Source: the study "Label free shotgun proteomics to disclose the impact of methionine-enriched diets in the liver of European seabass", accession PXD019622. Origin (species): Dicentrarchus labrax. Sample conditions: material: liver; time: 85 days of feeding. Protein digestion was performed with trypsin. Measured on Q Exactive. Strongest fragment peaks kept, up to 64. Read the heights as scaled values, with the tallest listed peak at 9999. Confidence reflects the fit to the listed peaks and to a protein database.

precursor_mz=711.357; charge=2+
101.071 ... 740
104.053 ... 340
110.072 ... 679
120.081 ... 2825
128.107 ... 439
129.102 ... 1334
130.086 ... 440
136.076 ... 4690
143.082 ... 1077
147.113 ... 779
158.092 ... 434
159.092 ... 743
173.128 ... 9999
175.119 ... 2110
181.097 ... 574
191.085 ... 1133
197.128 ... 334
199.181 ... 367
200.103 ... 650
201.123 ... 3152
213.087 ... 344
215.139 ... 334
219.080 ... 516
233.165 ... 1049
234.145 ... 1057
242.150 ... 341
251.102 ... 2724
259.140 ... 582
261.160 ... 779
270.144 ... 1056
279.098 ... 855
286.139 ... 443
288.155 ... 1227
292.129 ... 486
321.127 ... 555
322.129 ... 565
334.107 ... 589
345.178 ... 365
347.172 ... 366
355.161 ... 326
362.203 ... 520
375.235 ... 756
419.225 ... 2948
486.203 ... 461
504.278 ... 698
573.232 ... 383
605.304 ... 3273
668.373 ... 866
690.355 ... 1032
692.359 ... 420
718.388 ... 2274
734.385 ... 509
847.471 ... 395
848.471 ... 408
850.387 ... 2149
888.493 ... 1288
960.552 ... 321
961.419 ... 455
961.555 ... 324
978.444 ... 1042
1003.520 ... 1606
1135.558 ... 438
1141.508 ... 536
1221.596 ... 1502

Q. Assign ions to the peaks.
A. y1 (147.113), y2 (234.145), y3 (362.203), y4 (419.225), y5 (605.304), y6 (718.388), y8 (888.493), y9 (1003.520), y11 (1221.596), b2 (201.123), b3 (288.155), y1-18 (129.102), y1-17 (130.086), y3-17 (345.178), b3-18 (270.144), b6-18 (573.232), a2 (173.128), SM-28 internal (191.085), SM internal (219.080), DGL internal (286.139), SMD internal (334.107), imm Q (101.071), imm M (104.053), imm W (159.092)

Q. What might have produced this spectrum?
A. SISMDGLLWGQSK
Reliability: confident

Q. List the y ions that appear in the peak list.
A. y1, y2, y3, y4, y5, y6, y8, y9 and y11.

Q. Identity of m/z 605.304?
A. The peak at m/z 605.304 belongs to y5, i.e. the last 5 residues (WGQSK), charge 1+.

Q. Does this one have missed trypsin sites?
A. No site was missed.